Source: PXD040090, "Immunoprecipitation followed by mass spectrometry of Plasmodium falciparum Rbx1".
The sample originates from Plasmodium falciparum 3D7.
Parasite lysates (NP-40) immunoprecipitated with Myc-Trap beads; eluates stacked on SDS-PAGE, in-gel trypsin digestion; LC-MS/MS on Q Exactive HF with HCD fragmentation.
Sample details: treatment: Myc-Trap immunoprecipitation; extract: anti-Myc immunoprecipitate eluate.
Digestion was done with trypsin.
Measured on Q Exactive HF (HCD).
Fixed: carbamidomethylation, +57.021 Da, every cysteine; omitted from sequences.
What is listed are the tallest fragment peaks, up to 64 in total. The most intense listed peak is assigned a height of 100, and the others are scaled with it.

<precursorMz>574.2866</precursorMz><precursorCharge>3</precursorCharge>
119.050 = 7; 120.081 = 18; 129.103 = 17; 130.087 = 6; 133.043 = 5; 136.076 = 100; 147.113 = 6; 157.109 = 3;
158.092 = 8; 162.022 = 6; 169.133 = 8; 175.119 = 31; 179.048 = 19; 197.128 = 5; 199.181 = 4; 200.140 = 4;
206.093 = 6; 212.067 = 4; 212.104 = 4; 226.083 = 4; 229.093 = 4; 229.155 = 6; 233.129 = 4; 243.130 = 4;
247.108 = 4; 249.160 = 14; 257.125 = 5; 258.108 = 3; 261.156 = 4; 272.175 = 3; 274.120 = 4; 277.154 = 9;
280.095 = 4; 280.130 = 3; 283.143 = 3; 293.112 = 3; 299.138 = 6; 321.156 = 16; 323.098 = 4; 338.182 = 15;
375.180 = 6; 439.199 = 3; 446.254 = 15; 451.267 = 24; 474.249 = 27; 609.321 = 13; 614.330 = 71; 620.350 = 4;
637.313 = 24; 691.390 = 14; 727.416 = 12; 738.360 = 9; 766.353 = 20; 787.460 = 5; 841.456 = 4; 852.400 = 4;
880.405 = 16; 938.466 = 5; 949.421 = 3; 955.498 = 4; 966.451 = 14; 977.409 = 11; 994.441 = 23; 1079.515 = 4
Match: RMSVYENNIYIYR
Chance of being right: 0.99
Precursor neutral mass: 1719.838 Da; Specificity: one end was not made by the enzyme
Annotated peaks:
y_1	175.119
y_2	338.182
y_3	451.267
y_4	614.330
y_5	727.416
y_6	841.456
y_7	955.498
b_3	375.180
b_4	474.249
b_5	637.313
b_6	766.353
b_7	880.405
b_8	994.441
y_1-H2O	157.109
y_1-NH3	158.092
y_2-NH3	321.156
y_7-NH3	938.466
b_8-NH3	977.409
a_4	446.254
a_5	609.321
a_6	738.360
a_7	852.400
a_8	966.451
internal NN	229.093
internal IY-CO	249.160
internal IY	277.154
internal YE	293.112
immonium Y	136.076